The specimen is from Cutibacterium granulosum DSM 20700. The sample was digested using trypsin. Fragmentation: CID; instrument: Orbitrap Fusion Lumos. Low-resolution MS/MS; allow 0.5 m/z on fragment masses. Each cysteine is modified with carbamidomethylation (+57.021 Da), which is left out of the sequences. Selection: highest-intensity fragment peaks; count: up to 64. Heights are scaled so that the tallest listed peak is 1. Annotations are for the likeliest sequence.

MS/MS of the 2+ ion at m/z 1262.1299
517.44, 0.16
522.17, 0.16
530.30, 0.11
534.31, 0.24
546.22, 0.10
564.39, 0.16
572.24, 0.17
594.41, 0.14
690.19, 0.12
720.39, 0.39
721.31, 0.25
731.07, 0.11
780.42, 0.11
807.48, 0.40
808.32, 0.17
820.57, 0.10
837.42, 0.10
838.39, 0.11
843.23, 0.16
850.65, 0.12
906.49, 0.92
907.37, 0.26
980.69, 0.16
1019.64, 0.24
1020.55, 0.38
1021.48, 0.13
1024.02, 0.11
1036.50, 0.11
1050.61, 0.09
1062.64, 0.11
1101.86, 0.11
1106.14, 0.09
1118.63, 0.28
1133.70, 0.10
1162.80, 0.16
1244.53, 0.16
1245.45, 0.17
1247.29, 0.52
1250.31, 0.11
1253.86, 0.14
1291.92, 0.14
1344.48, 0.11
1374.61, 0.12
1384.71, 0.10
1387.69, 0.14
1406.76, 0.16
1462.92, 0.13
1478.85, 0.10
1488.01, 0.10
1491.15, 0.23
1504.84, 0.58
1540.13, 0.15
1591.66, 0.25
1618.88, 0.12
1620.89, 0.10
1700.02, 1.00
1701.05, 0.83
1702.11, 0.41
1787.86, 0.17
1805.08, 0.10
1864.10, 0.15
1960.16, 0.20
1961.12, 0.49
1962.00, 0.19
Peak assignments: y6 534.31, b5-H2O 546.22, b5 564.39, y7 720.39, b7-NH3 807.48, b7-NH3 13C 808.32, y16++ 850.65, y9 906.49, y9 13C 907.37, y18++ 980.69, y10 1019.64, b9 1020.55, b9 13C 1021.48, y19++ 1024.02, y11 1118.63, b12-H2O 1387.69, b13 1504.84, y16 1700.02, y16 13C 1701.05, y18 1960.16
Sequence: QGQYSPYPVEQQVISVWAGTTGK (0.90)
Mass error: +0.4 ppm | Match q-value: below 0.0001 | From protein: ATP synthase subunit alpha (atpA, U1GMK3) | Species: Cutibacterium granulosum